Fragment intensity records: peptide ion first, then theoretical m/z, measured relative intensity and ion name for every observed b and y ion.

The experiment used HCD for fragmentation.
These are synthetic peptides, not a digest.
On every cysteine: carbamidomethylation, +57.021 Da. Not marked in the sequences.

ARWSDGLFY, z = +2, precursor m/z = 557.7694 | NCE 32
182.081 525 y1
228.146 19 b2
329.150 339 y2
501.257 12 b4
616.284 215 b5
673.305 347 b6
786.389 999 b7
933.458 349 b8

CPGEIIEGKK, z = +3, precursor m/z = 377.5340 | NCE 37
147.113 941 y1
258.091 131 b2
275.208 239 y2
315.112 613 b3
332.229 340 y3
444.155 999 b4
461.272 462 y4
557.239 154 b5
574.356 222 y5

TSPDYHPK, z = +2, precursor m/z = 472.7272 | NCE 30
189.087 227 b2
244.166 234 y2
378.687 999 y6^2
381.224 58 y3
422.203 72 y7^2
544.288 94 y4
659.315 200 y5
756.367 432 y6

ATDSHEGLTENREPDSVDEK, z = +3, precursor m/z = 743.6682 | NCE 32
147.113 459 y1
173.092 289 b2
276.155 999 y2
288.119 99 b3
375.151 76 b4
391.182 251 y3
512.210 205 b5
577.283 319 y5
594.778 301 y10^2
641.253 305 b6
656.300 78 b12^2
692.310 70 y6
698.274 67 b7
709.823 96 y12^2
720.821 149 b13^2
789.362 216 y7
794.876 549 y14^2
811.358 138 b8
826.861 306 b15^2
859.397 545 y15^2
870.377 159 b16^2
919.911 130 b17^2
927.927 261 y16^2
971.443 193 y17^2
977.425 631 b18^2
1028.956 336 y18^2
1041.946 104 b19^2

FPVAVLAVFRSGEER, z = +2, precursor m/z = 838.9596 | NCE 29
175.119 843 y1
245.128 186 b2
304.162 999 y2
344.197 137 b3
415.234 298 b4
514.302 186 b5
577.258 143 y5
582.312 356 y10^2
627.386 196 b6
765.425 174 y14^2
1373.758 651 b13
1502.800 391 b14

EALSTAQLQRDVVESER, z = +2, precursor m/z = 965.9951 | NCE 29
175.119 873 y1
201.087 213 b2
304.162 49 y2
314.171 73 b3
391.194 739 y3
520.236 144 y4
615.826 62 y10^2
619.305 139 y5
679.855 69 y11^2
701.346 58 b7
715.373 88 y12^2
718.373 869 y6
765.897 118 y13^2
809.413 80 y14^2
814.418 64 b15^2
814.430 64 b8
833.400 246 y7
865.955 71 y15^2
901.474 999 y16^2
1098.590 132 b10
1213.617 951 b11
1312.686 167 b12
1411.754 198 b13
1540.797 633 b14
1627.829 72 b15
1756.871 532 b16

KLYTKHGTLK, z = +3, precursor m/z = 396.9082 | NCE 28
147.113 573 y1
278.166 739 y5^2
392.737 376 y7^2
418.266 752 y4
465.264 391 b8^2
474.269 915 y8^2
521.806 537 b9^2
530.811 999 y9^2
555.325 555 y5
683.420 374 y6
784.468 620 y7

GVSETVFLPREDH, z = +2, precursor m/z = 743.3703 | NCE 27
156.077 189 y1
157.097 95 b2
244.129 89 b3
557.288 110 y9^2
573.288 132 b6
653.300 895 y5
665.325 343 y11^2
665.836 165 b12^2
766.384 288 y6
913.453 999 y7
1012.521 330 y8
1113.569 251 y9
1330.664 181 b12

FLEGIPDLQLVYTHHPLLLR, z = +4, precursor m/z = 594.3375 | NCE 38
175.119 169 y1
261.160 309 b2
288.203 63 y2
306.216 57 y5^2
374.745 108 y6^2
383.889 7 y9^3
390.202 45 b3
401.287 65 y3
443.275 148 y7^2
447.224 158 b4
493.798 109 y8^2
514.371 49 y4
560.308 133 b5
575.330 239 y9^2
605.681 86 y15^3
611.424 999 y5
624.864 226 y10^2
681.406 194 y11^2
745.436 56 y12^2
748.483 420 y6
772.388 43 b7
801.978 69 y13^2
859.491 55 y14^2
885.542 175 y7
908.017 115 y15^2
986.589 136 y8
1149.653 181 y9
1248.721 81 y10
1361.805 43 y11
1489.864 11 y12